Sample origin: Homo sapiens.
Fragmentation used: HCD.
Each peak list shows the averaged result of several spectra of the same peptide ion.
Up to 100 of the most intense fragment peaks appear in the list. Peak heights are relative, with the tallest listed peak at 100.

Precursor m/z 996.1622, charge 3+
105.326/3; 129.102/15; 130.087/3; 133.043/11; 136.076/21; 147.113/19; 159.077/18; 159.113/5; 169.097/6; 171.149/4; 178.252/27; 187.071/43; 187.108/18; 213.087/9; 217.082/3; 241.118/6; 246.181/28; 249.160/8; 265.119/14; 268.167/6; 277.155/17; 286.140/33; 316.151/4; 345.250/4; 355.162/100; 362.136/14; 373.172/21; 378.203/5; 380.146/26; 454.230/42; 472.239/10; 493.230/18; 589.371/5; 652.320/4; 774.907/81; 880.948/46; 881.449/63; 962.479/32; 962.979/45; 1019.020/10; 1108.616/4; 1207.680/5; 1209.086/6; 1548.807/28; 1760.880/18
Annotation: 147.113 y1, 246.181 y2, 345.250 y3, 589.371 y5, 1108.616 y9, 1207.680 y10, 1548.807 y13, 774.907 y13²⁺, 1760.880 y15, 880.948 y15²⁺, 962.479 y16²⁺, 1019.020 y17²⁺, 187.071 b2, 286.140 b3, 373.172 b4, 472.239 b5, 129.102 y1-H2O, 130.087 y1-NH3, 355.162 b4-H2O, 454.230 b5-H2O, 159.077 a2, 159.113 VS-CO internal, 169.097 VS-H2O internal, 187.108 VS internal, 213.087 PD internal, 217.082 DT internal, 249.160 YL-CO internal, 265.119 TY internal, 277.155 YL internal, 316.151 VDT internal, 362.136 DTY-H2O internal, 378.203 TYL internal, 380.146 DTY internal, 493.230 DTYL internal, 136.076 imm(Y), 881.449 y15²⁺ iso1, 962.979 y16²⁺ iso1
Best match: DAVSVVDTYLYPDPEDVFSREPFVVK
Probability: 99%
Mods: none
Elemental formula: C138H204N30O44
Calculated mass: 2985.4648 Da
Share of listed intensity explained: 93%
Bond coverage: 14 of 25
From protein: Deoxyribonuclease-1-like 2 (DNASE1L2, Q92874)
Residues: 108-133
Organism: Homo sapiens